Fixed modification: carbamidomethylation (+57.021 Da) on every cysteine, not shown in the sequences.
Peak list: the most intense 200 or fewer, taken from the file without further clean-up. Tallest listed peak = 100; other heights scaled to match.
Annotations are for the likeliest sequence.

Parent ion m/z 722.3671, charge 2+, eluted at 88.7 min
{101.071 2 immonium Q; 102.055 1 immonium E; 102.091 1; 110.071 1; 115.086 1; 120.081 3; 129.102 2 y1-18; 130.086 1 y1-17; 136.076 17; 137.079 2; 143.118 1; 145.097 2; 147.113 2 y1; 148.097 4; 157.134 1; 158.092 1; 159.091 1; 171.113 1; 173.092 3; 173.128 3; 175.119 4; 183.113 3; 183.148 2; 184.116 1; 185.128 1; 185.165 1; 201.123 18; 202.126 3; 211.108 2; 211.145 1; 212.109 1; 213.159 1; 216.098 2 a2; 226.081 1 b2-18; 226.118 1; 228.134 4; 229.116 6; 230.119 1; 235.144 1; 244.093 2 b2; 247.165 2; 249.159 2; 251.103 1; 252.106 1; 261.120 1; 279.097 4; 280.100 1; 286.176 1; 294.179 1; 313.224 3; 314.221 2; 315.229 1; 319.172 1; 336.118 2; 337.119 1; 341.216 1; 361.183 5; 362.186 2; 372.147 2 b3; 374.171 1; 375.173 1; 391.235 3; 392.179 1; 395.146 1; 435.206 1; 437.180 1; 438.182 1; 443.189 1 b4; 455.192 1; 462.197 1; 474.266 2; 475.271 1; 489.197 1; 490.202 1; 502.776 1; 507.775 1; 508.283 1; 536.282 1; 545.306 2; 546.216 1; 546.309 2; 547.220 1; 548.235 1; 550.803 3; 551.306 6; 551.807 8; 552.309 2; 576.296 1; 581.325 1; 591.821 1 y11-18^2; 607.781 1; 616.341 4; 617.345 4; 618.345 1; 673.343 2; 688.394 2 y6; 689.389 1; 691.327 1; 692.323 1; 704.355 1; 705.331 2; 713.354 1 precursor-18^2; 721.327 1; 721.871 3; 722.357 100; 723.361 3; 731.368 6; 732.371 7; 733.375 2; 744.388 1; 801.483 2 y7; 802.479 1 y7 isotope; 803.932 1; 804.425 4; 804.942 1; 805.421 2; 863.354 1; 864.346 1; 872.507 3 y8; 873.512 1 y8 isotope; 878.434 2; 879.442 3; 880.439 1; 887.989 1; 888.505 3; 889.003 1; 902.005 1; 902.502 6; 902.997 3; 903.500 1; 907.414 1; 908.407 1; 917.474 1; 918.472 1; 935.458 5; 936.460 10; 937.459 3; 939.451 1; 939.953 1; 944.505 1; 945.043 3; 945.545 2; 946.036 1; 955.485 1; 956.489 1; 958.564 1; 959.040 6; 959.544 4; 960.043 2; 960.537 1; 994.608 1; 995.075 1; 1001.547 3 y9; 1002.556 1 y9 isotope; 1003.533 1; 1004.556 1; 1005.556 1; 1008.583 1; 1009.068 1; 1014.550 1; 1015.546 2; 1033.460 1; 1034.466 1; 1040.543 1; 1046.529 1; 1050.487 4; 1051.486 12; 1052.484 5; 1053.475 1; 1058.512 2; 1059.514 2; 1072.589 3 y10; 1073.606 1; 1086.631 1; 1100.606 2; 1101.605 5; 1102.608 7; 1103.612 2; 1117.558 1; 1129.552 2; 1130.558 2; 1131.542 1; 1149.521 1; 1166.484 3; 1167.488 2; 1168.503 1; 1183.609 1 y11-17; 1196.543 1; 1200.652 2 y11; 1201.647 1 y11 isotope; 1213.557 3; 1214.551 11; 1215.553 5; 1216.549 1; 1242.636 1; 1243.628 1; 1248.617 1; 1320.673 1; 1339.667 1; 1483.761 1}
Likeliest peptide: NEQAEAIAEELVK - highly likely
PTMs: none; Elemental formula: C61H102N16O24; Calculated monoisotopic mass: 1442.7253 Da; Precursor mass error: -3.9 ppm; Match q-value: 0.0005; Precursor neutral mass: 1442.720 Da; Residues the ladder does not order: N1-E2, A8-V12
Likely also present: EVYDGFDAAIGER, charge 2, m/z 721.33; its peaks: 175.119 y1, 229.116 b2, 361.183 y3, 392.179 b3, 474.266 y4, 545.306 y5, 616.341 y6, 731.368 y7, 878.434 y8, 935.458 y9, 1050.487 y10, 1213.557 y11

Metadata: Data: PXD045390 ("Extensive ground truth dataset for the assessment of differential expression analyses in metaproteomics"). The proteins were cleaved with trypsin. How were the spectra acquired? On Orbitrap Exploris 480, using HCD.